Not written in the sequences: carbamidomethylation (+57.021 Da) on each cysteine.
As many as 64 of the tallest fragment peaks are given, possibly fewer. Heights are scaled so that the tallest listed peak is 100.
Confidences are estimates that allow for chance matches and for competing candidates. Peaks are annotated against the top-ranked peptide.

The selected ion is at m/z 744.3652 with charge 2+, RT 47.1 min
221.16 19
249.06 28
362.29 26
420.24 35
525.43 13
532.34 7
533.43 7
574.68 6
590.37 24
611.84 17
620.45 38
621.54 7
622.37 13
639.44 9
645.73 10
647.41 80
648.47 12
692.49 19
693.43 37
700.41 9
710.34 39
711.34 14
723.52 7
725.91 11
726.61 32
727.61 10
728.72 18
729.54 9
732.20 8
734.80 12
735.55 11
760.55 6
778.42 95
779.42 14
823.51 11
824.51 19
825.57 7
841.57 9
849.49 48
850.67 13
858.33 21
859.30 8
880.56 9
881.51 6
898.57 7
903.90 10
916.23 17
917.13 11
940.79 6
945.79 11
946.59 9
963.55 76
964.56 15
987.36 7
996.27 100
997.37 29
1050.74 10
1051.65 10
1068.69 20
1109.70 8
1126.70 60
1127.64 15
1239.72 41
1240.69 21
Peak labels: y4 (420.24), y6 (590.37), y7 (647.41), y8 (778.42), y9 (849.49), y10 (963.55), y11 (1126.70), y12 (1239.72), y12++ (620.45), b2 (249.06), b3 (362.29), b4 (525.43), b5 (639.44), b6 (710.34), b7 (841.57), b8 (898.57), b10 (1068.69), y8-H2O (760.55), y11-NH3 (1109.70), b5-NH3 (622.37), b6-H2O (692.49), b6-NH3 (693.43), b7-H2O (823.51), b7-NH3 (824.51), b8-H2O (880.56), a2 (221.16), parent-H2O++ (735.55), y7 13C (648.47), b6 13C (711.34), y8 13C (779.42), b7-NH3 13C (825.57), y9 13C (850.67), y10 13C (964.56), y11 13C (1127.64)
Call: TFLYNAMGGLN(deam)GTK (highly likely, 95%)
PTMs: deamidation on N11 | Error: +2.2 ppm | Backbone bonds with an ion: 8 of 13 | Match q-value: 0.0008 | Protein: Uncharacterized protein (Tb11.01.3490, Q383B8) | Location: 49-62 | Organism: Trypanosoma brucei

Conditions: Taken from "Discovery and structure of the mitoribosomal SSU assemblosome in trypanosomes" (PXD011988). The sample was prepared from Trypanosoma brucei brucei TREU927. The sample: strain: TREU927; material: affinity-purified mitoribosomal small subunit assembly intermediate. Proteins were proteolysed with trypsin. The mass spectrometer used for acquisition was LTQ Orbitrap Elite. Fragments were measured at unit resolution, so match them within 0.5 m/z.